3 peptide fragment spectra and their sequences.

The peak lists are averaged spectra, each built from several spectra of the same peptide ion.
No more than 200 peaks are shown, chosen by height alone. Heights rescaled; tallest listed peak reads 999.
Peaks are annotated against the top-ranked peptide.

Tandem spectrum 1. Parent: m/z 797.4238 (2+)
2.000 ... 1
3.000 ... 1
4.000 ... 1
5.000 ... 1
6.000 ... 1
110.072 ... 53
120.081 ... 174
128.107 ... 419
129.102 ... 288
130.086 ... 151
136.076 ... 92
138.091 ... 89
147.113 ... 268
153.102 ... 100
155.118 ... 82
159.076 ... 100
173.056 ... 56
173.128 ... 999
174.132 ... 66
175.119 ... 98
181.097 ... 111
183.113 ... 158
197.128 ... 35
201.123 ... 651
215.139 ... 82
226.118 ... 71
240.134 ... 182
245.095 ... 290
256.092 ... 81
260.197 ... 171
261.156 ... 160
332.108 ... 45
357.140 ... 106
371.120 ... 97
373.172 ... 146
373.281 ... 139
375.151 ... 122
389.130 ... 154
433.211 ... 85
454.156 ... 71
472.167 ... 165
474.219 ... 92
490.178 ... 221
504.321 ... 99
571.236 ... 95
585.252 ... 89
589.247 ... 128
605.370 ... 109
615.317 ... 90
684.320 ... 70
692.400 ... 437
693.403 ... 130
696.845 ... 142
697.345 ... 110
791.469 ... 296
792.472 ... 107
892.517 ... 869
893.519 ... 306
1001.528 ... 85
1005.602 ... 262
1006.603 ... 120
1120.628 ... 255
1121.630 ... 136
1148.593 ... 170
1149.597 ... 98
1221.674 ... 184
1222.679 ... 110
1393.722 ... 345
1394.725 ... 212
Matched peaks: 147.113 -> y1 | 260.197 -> y2 | 373.281 -> y3 | 504.321 -> y4 | 605.370 -> y5 | 692.400 -> y6 | 791.469 -> y7 | 892.517 -> y8 | 1005.602 -> y9 | 1120.628 -> y10 | 1221.674 -> y11 | 1393.722 -> y13 | 201.123 -> b2 | 373.172 -> b4 | 474.219 -> b5 | 589.247 -> b6 | 129.102 -> y1-18 | 130.086 -> y1-17 | 183.113 -> b2-18 | 240.134 -> b3-18 | 571.236 -> b6-18 | 684.320 -> b7-18 | 173.128 -> a2 | 159.076 -> internal TG | 173.056 -> internal GD | 197.128 -> internal IT-18 | 215.139 -> internal IT | 332.108 -> internal DTD | 375.151 -> internal TGDT | 389.130 -> internal GDTD | 433.211 -> internal STML | 174.132 -> a2 M+1 | 693.403 -> y6 M+1 | 792.472 -> y7 M+1 | 893.519 -> y8 M+1 | 1006.603 -> y9 M+1 | 1121.630 -> y10 M+1 | 1222.679 -> y11 M+1 | 1394.725 -> y13 M+1
Match: VTGDTDITVSTMLLK
ID confidence: near certain, 99%
Chemical formula: C68H120N16O25S
Backbone bonds with an ion: 12 of 14
Residues the ladder does not order: V1-T2, G3-D4

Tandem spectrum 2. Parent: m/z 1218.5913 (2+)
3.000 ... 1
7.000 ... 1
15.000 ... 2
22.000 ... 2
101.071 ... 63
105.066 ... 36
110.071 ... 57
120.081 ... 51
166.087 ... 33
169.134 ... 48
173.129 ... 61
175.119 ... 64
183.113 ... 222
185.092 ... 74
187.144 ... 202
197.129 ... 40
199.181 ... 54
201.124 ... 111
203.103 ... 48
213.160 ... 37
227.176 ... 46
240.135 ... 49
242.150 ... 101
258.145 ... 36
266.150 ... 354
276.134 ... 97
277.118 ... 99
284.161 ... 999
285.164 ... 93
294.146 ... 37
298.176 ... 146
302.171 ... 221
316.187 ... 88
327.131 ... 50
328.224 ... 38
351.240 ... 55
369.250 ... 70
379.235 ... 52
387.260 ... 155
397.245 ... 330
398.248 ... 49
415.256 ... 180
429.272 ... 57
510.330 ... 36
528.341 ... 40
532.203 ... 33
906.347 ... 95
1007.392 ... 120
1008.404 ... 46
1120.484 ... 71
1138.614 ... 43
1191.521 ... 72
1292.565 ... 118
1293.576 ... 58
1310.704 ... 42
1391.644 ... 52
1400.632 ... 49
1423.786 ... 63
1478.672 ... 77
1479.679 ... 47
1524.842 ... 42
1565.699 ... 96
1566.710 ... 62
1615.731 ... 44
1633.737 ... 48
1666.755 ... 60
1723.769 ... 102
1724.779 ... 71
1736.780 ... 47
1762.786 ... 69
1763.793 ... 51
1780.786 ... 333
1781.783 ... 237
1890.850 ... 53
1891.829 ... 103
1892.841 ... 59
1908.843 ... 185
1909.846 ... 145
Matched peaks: 532.203 -> y4 | 906.347 -> y8 | 1007.392 -> y9 | 1120.484 -> y10 | 1191.521 -> y11 | 1292.565 -> y12 | 1391.644 -> y13 | 1478.672 -> y14 | 1565.699 -> y15 | 1666.755 -> y16 | 1723.769 -> y17 | 1780.786 -> y18 | 1908.843 -> y19 | 201.124 -> b2 | 302.171 -> b3 | 415.256 -> b4 | 528.341 -> b5 | 1762.786 -> y18-18 | 1890.850 -> y19-18 | 1891.829 -> y19-17 | 183.113 -> b2-18 | 284.161 -> b3-18 | 397.245 -> b4-18 | 510.330 -> b5-18 | 173.129 -> a2 | 387.260 -> a4 | 185.092 -> internal TT-18 | 199.181 -> internal II-28 | 203.103 -> internal TT | 227.176 -> internal II | 242.150 -> internal IQ | 298.176 -> internal TTI-18 | 316.187 -> internal TTI | 328.224 -> internal TII | 429.272 -> internal TTII | 101.071 -> Imm-Q | 120.081 -> Imm-F | 285.164 -> b3-18 M+1 | 398.248 -> b4-18 M+1 | 1008.404 -> y9 M+1 | 1293.576 -> y12 M+1 | 1479.679 -> y14 M+1 | 1566.710 -> y15 M+1 | 1724.779 -> y17 M+1 | 1763.793 -> y18-18 M+1 | 1781.783 -> y18 M+1 | 1892.841 -> y19-17 M+1 | 1909.846 -> y19 M+1
Match: VTTIIQGGTSSVTALTGSTEESQF plus a sodium ion in place of a proton (+21.982 Da), site not determined
ID confidence: near certain, 99%

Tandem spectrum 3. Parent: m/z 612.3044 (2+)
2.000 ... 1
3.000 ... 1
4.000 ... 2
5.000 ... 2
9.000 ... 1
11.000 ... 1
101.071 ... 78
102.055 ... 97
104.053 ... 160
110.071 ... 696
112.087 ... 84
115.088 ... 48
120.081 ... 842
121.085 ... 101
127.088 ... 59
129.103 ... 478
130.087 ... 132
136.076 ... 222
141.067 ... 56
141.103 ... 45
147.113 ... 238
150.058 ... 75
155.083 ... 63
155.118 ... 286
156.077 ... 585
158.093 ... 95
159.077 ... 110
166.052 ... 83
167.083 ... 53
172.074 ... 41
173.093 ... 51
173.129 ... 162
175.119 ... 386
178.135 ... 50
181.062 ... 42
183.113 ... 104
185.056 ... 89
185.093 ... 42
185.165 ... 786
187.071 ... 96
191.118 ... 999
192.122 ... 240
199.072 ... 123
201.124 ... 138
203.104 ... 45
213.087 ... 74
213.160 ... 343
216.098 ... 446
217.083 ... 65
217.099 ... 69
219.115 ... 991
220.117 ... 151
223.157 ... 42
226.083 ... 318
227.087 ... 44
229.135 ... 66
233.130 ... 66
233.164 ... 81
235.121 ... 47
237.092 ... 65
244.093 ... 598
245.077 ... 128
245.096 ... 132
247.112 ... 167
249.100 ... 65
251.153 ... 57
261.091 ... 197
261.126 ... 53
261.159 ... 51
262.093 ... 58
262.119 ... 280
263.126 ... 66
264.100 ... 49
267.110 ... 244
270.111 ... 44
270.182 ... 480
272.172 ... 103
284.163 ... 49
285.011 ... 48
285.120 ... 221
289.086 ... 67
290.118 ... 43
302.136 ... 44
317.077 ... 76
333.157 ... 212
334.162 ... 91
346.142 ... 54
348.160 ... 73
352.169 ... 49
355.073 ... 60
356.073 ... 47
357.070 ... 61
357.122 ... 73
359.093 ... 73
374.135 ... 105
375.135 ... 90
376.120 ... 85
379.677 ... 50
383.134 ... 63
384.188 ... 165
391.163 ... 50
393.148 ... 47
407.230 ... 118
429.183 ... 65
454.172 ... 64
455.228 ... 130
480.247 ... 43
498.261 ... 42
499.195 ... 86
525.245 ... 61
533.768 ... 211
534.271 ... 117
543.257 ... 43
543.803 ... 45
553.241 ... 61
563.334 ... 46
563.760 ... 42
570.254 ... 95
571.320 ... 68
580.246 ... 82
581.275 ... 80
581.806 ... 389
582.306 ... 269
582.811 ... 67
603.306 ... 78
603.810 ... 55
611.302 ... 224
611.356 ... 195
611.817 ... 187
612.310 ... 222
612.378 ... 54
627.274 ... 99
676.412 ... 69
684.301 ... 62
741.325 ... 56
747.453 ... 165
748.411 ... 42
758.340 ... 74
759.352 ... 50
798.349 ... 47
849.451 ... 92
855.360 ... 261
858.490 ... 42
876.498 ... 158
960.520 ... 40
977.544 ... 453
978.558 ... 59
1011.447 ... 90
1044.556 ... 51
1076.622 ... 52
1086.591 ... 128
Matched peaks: 156.077 -> y1 | 285.120 -> y2 | 384.188 -> y3 | 455.228 -> y4 | 570.254 -> y5 | 627.274 -> y6 | 684.301 -> y7 | 855.360 -> y10 | 1011.447 -> y12 | 213.160 -> b2 | 270.182 -> b3 | 267.110 -> y2-18 | 391.163 -> y9-17^2 | 185.165 -> a2 | 603.306 -> parent-18^2 | 612.310 -> parent^2 | 172.074 -> internal GGG | 244.093 -> internal GN[Deamidated]A | 102.055 -> Imm-E | 110.071 -> Imm-H | 245.096 -> internal GN[Deamidated]A M+1 | 603.810 -> parent-18^2 M+1
Match: VIGVGGGGGN[Deamidated]AVEH
ID confidence: near certain, 99%
Chemical formula: C51H82N16O19
Backbone bonds with an ion: 10 of 13
Residues the ladder does not order: V1-I2

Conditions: This sample is of Escherichia coli origin. Fragmentation | HCD.